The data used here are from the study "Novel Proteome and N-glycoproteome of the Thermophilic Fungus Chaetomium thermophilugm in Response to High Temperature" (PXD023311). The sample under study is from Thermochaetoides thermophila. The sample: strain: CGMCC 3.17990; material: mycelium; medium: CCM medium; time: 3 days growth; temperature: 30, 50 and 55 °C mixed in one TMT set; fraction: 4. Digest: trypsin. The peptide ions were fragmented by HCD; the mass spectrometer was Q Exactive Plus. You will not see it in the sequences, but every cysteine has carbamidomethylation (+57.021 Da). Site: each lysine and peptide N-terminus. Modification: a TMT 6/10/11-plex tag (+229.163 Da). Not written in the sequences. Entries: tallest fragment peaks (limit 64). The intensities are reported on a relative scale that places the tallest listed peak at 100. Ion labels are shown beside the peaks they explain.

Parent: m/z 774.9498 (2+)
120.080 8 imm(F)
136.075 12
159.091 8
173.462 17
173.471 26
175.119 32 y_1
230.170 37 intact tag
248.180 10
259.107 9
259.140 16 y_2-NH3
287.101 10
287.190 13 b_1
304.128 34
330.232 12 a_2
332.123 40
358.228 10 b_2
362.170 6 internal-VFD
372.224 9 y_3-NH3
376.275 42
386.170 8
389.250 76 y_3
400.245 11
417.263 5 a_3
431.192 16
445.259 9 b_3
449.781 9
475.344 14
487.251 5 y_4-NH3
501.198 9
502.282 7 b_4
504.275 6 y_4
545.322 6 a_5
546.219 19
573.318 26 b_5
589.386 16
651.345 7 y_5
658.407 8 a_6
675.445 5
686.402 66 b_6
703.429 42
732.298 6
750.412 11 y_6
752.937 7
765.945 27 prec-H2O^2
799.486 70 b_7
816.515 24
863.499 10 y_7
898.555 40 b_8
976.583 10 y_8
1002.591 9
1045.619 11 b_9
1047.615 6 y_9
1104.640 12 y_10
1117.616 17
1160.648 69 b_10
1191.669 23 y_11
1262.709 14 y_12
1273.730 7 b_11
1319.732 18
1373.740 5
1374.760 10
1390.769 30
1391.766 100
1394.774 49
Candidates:
1. GASGALLVFDLTR | secure
PTMs: only the fixed ones; Precursor mass error: -1.5 ppm; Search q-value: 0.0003; Species: Chaetomium thermophilum; Precursor neutral mass: 1547.885 Da; Order not shown by the fragments: none